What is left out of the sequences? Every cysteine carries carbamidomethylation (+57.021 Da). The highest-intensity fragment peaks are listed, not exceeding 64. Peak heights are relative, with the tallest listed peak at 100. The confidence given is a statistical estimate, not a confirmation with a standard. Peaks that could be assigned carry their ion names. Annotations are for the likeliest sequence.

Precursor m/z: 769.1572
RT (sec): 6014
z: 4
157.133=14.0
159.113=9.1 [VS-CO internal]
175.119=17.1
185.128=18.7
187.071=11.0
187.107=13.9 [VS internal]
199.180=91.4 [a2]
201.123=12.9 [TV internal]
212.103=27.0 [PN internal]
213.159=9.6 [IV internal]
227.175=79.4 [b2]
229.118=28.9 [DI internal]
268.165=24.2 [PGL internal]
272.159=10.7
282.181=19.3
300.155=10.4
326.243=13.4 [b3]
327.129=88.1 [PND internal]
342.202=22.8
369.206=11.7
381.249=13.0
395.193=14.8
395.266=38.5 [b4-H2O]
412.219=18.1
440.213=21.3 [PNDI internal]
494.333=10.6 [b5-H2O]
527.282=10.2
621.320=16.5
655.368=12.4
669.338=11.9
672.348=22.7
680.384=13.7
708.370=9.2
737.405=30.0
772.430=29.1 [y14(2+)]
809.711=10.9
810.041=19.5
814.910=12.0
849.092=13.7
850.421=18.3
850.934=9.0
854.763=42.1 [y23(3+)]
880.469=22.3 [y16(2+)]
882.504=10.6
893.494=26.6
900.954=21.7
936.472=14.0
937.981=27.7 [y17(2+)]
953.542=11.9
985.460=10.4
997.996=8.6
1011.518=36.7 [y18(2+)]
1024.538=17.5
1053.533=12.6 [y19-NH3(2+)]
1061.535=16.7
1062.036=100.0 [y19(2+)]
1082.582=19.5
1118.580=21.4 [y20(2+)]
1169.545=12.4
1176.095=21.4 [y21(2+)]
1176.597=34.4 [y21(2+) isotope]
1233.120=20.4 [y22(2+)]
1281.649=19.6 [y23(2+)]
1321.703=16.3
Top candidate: LIVSVPNDITFDTDSSTVRPGLRSDLQK (90%)
Share of listed intensity explained: 60%
Bonds covered: 11 of 27
Protein: OmpA domain protein (SPO3576, Q5LMI7)
Position in protein: 107-134
Protein's organism: Ruegeria pomeroyi
Observed mass: 3072.600 Da
Order not shown by the fragments: S4-V5, T13-D14, S15-K28

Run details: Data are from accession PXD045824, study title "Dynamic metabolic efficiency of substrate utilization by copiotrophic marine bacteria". The study's record names Alteromonas macleodii and Ruegeria pomeroyi DSS-3. Sample details: strain: DSS-3; material: cells; medium: glucose + acetate. Proteolysis: trypsin. Acquisition instrument: Orbitrap Fusion.